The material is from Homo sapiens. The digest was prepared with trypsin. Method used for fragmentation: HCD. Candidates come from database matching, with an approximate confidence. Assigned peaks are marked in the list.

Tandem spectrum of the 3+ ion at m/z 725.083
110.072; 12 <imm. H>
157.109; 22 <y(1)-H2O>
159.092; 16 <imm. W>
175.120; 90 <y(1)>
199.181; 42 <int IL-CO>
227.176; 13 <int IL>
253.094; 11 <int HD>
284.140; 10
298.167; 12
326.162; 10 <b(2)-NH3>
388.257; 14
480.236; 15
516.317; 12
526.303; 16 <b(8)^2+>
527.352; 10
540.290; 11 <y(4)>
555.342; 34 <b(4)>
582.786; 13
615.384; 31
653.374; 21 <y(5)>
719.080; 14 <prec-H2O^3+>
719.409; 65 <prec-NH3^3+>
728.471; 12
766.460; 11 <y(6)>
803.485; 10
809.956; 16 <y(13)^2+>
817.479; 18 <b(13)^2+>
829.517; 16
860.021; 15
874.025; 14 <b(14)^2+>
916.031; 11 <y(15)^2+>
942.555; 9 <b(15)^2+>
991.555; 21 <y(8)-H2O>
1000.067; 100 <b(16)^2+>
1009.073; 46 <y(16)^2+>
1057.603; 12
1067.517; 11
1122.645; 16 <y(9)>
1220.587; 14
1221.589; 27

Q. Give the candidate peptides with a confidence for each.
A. RWLVPGWRLGWILIHDR
ID confidence: confident, 99%